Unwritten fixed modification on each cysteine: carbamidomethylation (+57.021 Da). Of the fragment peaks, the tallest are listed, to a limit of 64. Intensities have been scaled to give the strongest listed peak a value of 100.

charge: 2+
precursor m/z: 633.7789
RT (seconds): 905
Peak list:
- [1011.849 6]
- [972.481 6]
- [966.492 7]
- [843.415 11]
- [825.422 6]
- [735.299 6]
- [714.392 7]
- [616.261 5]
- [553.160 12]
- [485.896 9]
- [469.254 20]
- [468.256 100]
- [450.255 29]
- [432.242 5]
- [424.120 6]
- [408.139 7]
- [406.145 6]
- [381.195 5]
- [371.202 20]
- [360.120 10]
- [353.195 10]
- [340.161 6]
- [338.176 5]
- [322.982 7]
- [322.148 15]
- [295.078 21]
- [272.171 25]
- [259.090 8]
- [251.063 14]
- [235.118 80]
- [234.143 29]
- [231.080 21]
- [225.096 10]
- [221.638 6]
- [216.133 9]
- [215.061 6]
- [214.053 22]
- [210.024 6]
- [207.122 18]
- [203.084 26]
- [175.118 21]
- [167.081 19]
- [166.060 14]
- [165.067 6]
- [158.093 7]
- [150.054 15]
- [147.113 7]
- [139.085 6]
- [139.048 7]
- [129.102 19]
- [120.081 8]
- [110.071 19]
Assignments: [(147.113, "y1"), (234.143, "y2"), (371.202, "y3"), (468.256, "y4"), (714.392, "y6"), (972.481, "y8"), (295.078, "b2"), (424.120, "b3"), (553.160, "b4"), (129.102, "y1-H2O"), (216.133, "y2-H2O"), (353.195, "y3-H2O"), (825.422, "y7-H2O"), (231.080, "b2-CH4SO"), (360.120, "b3-CH4SO"), (735.299, "b6-CH4SO"), (322.148, "internal-PHS"), (110.071, "immonium H"), (120.081, "immonium F")]
First choice: M(+15.99)M(+15.99)EEFVPHSK
Confidence in the match: firm, 99%
PTMs: oxidation on M1 and oxidation on M2 | Precursor error: +0.9 ppm | Intensity explained: 43% | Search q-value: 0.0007 | Protein's organism: Mus musculus | Neutral mass: 1265.543 Da | Stretches of unproven order: F5-V6

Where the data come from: Taxonomy: Mus musculus. The sample: material: cerebral cortex; genotype: 14-3-3θ S232D knock-in; sex: male; time: 3 months of age; extract: anti-14-3-3θ immunoprecipitation. Proteins were subjected to digestion with trypsin. Spectra were recorded on LTQ Orbitrap Velos using HCD fragmentation.